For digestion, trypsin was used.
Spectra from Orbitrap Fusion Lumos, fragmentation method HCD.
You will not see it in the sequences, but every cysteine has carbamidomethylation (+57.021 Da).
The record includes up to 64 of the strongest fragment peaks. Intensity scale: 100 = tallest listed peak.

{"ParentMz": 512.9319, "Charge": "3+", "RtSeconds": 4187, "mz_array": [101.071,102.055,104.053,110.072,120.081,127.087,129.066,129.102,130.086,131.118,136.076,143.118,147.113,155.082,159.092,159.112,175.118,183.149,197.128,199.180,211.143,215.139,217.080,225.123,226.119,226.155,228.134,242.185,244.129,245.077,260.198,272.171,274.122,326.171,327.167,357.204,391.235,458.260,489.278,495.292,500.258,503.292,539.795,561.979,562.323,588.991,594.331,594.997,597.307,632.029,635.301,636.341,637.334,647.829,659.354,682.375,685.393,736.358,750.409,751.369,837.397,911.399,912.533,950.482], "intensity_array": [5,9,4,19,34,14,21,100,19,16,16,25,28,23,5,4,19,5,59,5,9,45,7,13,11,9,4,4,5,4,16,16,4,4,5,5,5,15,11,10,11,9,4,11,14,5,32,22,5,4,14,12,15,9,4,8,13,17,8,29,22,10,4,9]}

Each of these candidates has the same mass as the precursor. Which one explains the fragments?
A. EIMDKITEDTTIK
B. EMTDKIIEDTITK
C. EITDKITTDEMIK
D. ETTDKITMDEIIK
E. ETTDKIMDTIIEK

C: EITDKITTDEMIK.

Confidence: very high, 99%
Interpreted peaks:
| m/z | ion |
|---|---|
| 102.06 | a1 |
| 104.05 | immonium M |
| 129.10 | y1-18 |
| 130.09 | y1-17 |
| 147.11 | y1 |
| 215.14 | a2 |
| 225.12 | b2-18 |
| 242.19 | y2-18 |
| 260.20 | y2 |
| 326.17 | b3-18 |
| 391.24 | y3 |
| 458.26 | internal ITDK |
| 500.26 | b9-18^2+ |
| 539.80 | y9^2+ |
| 597.31 | y10^2+ |
| 635.30 | y5 |
| 647.83 | y11^2+ |
| 682.38 | b6-18 |
| 736.36 | y6 |
| 837.40 | y7 |
| 950.48 | y8 |